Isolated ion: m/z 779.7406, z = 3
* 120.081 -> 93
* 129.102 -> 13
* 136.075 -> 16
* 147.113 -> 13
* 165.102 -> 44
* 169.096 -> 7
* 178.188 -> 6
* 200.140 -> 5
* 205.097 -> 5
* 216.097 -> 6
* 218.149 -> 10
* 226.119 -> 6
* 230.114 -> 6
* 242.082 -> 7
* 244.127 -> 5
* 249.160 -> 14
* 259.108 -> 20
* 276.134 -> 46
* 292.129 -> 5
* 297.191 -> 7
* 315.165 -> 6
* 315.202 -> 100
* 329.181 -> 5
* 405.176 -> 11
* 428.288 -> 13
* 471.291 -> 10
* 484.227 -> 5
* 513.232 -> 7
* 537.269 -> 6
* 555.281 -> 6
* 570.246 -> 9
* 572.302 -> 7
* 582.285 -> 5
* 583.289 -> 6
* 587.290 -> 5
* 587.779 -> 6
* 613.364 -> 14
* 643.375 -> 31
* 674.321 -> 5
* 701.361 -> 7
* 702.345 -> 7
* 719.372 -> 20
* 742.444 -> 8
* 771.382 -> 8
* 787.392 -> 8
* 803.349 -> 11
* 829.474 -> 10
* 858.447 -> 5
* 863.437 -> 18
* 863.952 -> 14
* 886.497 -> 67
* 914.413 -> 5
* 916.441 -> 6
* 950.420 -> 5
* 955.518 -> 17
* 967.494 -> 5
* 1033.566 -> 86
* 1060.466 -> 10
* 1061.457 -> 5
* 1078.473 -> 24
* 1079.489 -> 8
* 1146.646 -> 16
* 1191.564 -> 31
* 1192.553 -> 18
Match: FQESNDKTQLIFGSVTNIPAK - secure
Precursor mass error: -0.5 ppm
Share of listed intensity explained: 67%
Bonds covered: 14 of 20
Neutral mass: 2336.200 Da
Order taken from the database: F1-Q2, S4-T8, T16-N17
Peak identities:
y3 315.202
imm(F) 120.081
y10 1033.566
y9 886.497
b2 276.134
y6 643.375
b10 1191.564
b9 1078.473
b2-NH3 259.108
y11 1146.646
y1-H2O 129.102
y1 147.113
y4 428.288
b3 405.176
b9-H2O 1060.466
int. KTQL 471.291
y2 218.149
y8 829.474
y7 742.444
int. PA 169.096
y3-H2O 297.191
int. TQ 230.114
int. TN 216.097
int. VTN 315.165
int. DK 244.127
b9-NH3 1061.457
y2-H2O 200.140
b8 950.420
int. FGS 292.129
int. FG 205.097
int. TNI 329.181

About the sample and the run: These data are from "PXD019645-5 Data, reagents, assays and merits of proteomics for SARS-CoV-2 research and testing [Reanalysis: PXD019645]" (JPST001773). The proteins underwent trypsin digestion. Instrument of acquisition: Orbitrap Fusion Lumos.